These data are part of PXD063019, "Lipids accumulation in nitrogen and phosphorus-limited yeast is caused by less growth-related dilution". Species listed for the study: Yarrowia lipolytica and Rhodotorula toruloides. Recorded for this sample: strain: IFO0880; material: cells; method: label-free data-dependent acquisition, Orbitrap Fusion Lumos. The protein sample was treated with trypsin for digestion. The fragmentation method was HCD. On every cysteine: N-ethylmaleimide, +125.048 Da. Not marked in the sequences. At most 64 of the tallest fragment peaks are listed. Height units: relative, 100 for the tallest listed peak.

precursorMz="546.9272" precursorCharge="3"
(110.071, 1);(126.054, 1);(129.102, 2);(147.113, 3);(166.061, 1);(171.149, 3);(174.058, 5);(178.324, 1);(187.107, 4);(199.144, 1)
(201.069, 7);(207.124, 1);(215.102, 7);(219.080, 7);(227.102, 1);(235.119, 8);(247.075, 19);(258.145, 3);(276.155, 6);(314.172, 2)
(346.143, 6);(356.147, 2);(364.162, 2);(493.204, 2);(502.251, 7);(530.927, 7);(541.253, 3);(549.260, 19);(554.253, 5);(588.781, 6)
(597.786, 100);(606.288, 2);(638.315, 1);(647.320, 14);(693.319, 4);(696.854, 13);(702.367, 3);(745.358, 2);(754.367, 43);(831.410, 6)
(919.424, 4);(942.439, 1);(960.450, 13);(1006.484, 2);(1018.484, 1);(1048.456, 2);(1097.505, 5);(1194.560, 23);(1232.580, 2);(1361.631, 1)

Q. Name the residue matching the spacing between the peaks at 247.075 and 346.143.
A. Spacing 99.068 -> valine (V), residue mass 99.068.

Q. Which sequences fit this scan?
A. {"MDVVPHEELSPEEK": "very high, 99%"}

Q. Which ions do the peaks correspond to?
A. 147.113: y1 +K | 276.155: y2 +E | 502.251: y4 +PE | 702.367: y6 +LS | 831.410: y7 +E | 960.450: y8 +E | 1097.505: y9 +H | 549.260: y9²⁺ | 1194.560: y10 +P | 597.786: y10²⁺ | 647.320: y11²⁺ +V | 696.854: y12²⁺ +V | 754.367: y13²⁺ +D | 247.075: b2 +MD | 346.143: b3 +V | 129.102: y1-H2O | 258.145: y2-H2O | 942.439: y8-H2O | 588.781: y10-H2O²⁺ | 638.315: y11-H2O²⁺ | 745.358: y13-H2O²⁺ | 219.080: a2 | 541.253: prec-NH3³⁺ | 171.149: int VV-CO | 187.107: int DV-CO | 199.144: int VV | 207.124: int PH-CO | 215.102: int DV | 227.102: int PE | 235.119: int PH | 314.172: int DVV | 356.147: int PEE | 364.162: int PHE | 493.204: int PHEE | 606.288: int PHEEL | 693.319: int PHEELS | 110.071: imm(H)

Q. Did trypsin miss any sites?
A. No.

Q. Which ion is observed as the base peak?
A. m/z 597.786, ion y10²⁺, the last 10 residues (PHEELSPEEK), charge 2+.